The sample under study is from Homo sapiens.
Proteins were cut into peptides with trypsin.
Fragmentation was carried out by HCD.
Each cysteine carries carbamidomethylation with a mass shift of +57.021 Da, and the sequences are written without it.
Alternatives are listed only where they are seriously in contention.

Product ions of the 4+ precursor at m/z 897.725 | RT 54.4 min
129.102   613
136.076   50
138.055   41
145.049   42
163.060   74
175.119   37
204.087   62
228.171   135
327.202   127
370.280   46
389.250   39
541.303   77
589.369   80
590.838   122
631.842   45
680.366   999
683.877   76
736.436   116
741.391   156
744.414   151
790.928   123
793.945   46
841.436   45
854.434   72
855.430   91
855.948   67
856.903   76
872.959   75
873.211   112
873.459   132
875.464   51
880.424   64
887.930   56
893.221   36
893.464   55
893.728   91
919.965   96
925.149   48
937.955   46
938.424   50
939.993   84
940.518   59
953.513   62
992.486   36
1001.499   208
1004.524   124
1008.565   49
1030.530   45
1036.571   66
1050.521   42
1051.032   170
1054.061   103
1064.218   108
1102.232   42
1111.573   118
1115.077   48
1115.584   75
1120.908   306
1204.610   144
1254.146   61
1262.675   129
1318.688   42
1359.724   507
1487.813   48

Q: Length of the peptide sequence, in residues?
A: 32 residues.

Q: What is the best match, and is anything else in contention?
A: VKGITTSEHKVWDVEEYVKPPEGGSVFSIITR [near certain, 99%]

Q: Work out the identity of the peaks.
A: y1 = 175.12, y3 = 389.25, y5 = 589.37, y6 = 736.44, y10 = 1036.57, y12 = 1262.68, y12²⁺ = 631.84, y13 = 1359.72, y13²⁺ = 680.37, y14 = 1487.81, y14²⁺ = 744.41, y15²⁺ = 793.95, y17²⁺ = 939.99, y18²⁺ = 1004.52, y19²⁺ = 1054.06, y20²⁺ = 1111.57, y21²⁺ = 1204.61, y22²⁺ = 1254.15, y27³⁺ = 1030.53, y28³⁺ = 1064.22, y30³⁺ = 1120.91, y31⁴⁺ = 872.96, b2 = 228.17, b9 = 953.51, b10²⁺ = 541.30, b11²⁺ = 590.84, b12²⁺ = 683.88, b13²⁺ = 741.39, b14²⁺ = 790.93, b16²⁺ = 919.97, b17²⁺ = 1001.50, b18²⁺ = 1051.03, b19²⁺ = 1115.08, b17-H2O²⁺ = 992.49, precursor-H2O⁴⁺ = 893.22, precursor-NH3⁴⁺ = 893.46, Y immonium = 136.08, y31⁴⁺ isotope = 873.21, y31⁴⁺ 2nd isotope = 873.46, b19²⁺ isotope = 1115.58